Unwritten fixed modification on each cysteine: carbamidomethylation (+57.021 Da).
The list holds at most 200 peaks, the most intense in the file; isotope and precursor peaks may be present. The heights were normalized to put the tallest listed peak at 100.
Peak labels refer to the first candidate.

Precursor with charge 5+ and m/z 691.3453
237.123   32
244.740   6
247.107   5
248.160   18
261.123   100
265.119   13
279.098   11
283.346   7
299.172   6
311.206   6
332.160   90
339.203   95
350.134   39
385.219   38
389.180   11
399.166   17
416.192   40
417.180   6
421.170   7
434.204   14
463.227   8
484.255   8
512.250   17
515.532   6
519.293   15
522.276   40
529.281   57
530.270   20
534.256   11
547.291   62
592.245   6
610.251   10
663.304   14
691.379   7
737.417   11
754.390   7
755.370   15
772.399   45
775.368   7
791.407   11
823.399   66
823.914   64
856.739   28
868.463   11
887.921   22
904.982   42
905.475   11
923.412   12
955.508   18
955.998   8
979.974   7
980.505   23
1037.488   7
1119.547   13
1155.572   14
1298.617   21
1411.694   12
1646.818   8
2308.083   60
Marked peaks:
  248.160 y2 +TK
  385.219 y3 +H
  522.276 y4 +H
  1298.617 y11
  1411.694 y12 +I
  823.399 y14 2+ +PH
  887.921 y15 2+ +E
  979.974 y17 2+ +AL
  1037.488 y18 2+ +D
  2308.083 y20 +AY
  856.739 y22 3+ +PY
  434.204 b4
  547.291 b5 +L
  772.399 b7 +PQ
  791.407 y14-CH4SO 2+
  416.192 b4-H2O
  417.180 b4-NH3
  529.281 b5-H2O
  530.270 b5-NH3
  754.390 b7-H2O
  755.370 b7-NH3
  868.463 b8-NH3
  519.293 a5
  261.123 int PY
  279.098 int YD
  332.160 int PYA
  339.203 int LPQ
  350.134 int AYD
  389.180 int M[Oxidation]QI
  421.170 int AYDA
  463.227 int PHID
  610.251 int PYAYD
Assignment: ANFTLPQLPYAYDALEPHIDATTM[Oxidation]QIHHTK [fairly high]
Chemical formula: C156H234N40O47S; Precursor mass error: +0.9 ppm; Matched intensity: 72%; Source protein: Superoxide dismutase (sodA, A0A060HP82); Position in protein: 10-39; Organism: Nitrososphaera viennensis; Neutral mass: 3451.690 Da; Termini: one end was not made by the enzyme; Order taken from the database: A1-T4, P6-Q7, P9-Y10, A11-Y12, A14-L15, P17-H18, D20-I26, T29-K30

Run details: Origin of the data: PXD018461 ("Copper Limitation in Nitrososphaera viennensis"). Organism(s): Nitrososphaera viennensis EN76. Sample conditions: strain: EN76; material: cells; treatment: copper limitation (TETA chelator); time: 13 days; extract: TRIzol protein extract. Enzyme used for proteolysis: trypsin. Spectrometer: Q Exactive Plus. The peak lists were processed by MaxQuant, which moves fragments of known charge to their 1+ m/z.